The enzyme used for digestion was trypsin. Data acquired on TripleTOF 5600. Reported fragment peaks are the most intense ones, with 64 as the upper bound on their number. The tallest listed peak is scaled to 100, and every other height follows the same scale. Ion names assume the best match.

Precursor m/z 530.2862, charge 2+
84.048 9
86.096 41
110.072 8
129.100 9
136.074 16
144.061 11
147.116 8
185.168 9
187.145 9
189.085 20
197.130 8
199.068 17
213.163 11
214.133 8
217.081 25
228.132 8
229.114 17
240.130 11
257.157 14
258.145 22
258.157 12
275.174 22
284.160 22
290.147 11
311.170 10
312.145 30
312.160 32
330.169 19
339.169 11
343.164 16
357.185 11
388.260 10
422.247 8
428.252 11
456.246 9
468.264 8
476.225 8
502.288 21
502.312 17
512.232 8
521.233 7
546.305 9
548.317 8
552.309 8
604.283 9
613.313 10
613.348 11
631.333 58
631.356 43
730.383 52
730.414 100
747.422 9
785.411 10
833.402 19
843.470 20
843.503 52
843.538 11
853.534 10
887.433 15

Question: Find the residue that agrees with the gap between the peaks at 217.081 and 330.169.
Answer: The distance between the peaks is 113.088, which fits the residue mass of leucine or isoleucine (L/I), 113.084.

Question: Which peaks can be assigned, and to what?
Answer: 147.116 [y1+ +K], 275.174 [y2+ +Q], 388.260 [y3+ +I], 502.312 [y4+ +N], 631.356 [y5+ +E], 730.414 [y6+ +V], 843.503 [y7+ +I], 422.247 [y7++], 217.081 [b2+ +DT], 330.169 [b3+ +I], 785.411 [b7+], 258.145 [y2-NH3+], 312.160 [b3-H2O+], 189.085 [a2+], 185.168 [int IV-CO], 213.163 [int IV], 343.164 [int VEN], 456.246 [int IVEN], 86.096 [immonium L/I]

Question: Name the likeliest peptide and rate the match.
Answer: DTIVENIQK
ID confidence: 0.99

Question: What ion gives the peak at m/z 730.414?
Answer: What appears at m/z 730.414 is y6+, namely the last 6 residues (VENIQK), charge 1+.

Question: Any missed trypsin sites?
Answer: Missed cleavages: none.

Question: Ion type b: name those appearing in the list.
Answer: b2, b3 and b7.